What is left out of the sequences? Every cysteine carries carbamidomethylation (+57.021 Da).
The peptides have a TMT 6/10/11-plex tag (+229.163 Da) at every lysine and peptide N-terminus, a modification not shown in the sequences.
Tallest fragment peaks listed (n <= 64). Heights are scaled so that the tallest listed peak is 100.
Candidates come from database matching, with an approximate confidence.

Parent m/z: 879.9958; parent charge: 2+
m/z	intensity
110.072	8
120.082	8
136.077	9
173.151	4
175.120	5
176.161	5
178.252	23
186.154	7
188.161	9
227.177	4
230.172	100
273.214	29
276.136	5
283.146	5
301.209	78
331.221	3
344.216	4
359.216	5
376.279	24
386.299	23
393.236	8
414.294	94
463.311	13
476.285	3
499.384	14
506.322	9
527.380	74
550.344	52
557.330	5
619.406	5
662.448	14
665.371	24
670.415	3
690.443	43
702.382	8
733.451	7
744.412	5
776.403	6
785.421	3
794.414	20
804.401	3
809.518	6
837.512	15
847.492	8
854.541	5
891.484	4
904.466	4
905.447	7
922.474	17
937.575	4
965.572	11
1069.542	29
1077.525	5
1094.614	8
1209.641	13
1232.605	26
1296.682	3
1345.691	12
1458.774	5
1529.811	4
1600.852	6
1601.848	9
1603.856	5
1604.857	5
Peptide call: ALLYFQEDSSK
P(correct): 99%
Modified residues: only the fixed ones; Calculated monoisotopic mass: 1757.9605 Da; Explained intensity: 81%; Backbone bonds with an ion: 10 of 10; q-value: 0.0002; Protein: DUF4367 domain-containing protein (Dhaf_3810, B8FRR6); Residues: 202-212
Explained peaks: y1 376.279, y2 463.311, y3 550.344, y4 665.371, y5 794.414, y6 922.474, y7 1069.542, y8 1232.605, y9 1345.691, y10 1458.774, b1 301.209, b2 414.294, b3 527.380, b4 690.443, b5 837.512, b6 965.572, b7 1094.614, b8 1209.641, b9 1296.682, y5-H2O 776.403, y6-H2O 904.466, y6-NH3 905.447, a1 273.214, a2 386.299, a3 499.384, a4 662.448, a5 809.518, a6 937.575, internal LL 227.177, internal FQ 276.136, imm F 120.082, imm Y 136.077, tag ion 230.172

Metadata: Biological source: Desulfitobacterium hafniense DCB-2. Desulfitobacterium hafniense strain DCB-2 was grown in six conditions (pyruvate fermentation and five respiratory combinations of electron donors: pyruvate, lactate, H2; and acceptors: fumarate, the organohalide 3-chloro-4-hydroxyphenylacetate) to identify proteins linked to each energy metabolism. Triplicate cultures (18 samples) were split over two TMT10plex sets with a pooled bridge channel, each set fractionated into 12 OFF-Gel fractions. Sample conditions: strain: DCB-2; material: cells; extract: OFF-Gel peptide fraction; fraction: 02. The digesting enzyme was trypsin. The measurements used Orbitrap Fusion Lumos as the mass spectrometer and HCD for fragmentation.